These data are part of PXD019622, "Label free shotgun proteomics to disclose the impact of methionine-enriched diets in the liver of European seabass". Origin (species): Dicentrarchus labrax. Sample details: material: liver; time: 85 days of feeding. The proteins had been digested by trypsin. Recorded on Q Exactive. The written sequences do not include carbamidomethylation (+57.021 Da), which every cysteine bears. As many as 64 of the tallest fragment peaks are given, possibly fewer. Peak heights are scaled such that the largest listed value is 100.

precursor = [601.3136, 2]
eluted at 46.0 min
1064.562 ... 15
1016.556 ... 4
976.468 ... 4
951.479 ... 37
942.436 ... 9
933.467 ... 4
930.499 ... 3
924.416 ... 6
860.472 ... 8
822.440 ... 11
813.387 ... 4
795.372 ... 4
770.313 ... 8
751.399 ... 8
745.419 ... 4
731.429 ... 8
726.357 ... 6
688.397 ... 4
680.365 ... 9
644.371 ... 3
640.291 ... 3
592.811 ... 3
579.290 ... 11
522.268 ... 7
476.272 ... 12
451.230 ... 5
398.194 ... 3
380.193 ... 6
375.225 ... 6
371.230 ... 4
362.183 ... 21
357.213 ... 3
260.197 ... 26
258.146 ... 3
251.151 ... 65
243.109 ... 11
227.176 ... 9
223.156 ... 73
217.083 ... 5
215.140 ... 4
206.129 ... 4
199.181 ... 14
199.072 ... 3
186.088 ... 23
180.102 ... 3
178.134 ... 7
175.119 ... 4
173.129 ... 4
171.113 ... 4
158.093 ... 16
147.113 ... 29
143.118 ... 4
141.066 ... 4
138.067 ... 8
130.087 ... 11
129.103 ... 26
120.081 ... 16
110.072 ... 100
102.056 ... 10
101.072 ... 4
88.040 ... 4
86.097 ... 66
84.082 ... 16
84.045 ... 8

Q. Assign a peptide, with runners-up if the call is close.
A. HLEAAGFSELK, probability 99%

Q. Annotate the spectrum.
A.
mz,ion
84.05,imm E-H2O
84.08,imm K-NH3
86.10,imm L/I
102.06,imm E
110.07,imm H
120.08,imm F
129.10,y1-H2O
130.09,y1-NH3
147.11,y1
199.07,internal SE-H2O
217.08,internal SE
223.16,a2
251.15,b2
260.20,y2
362.18,b3-H2O
371.23,y3-H2O
380.19,b3
398.19,b8-H2O(2+)
451.23,b4
476.27,y4
522.27,b5
579.29,b6
680.37,y6
726.36,b7
751.40,y7
795.37,b8-H2O
813.39,b8
822.44,y8
924.42,b9-H2O
933.47,y9-H2O
942.44,b9
951.48,y9
1064.56,y10

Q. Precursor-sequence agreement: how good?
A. Against the calculated m/z of 601.3142, the error is -1.0 ppm.

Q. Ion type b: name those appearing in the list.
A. b2, b3, b4, b5, b6, b7, b8 and b9.

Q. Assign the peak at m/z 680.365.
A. Ion y6 is the peak at m/z 680.365: the last 6 residues (GFSELK), charge 1+.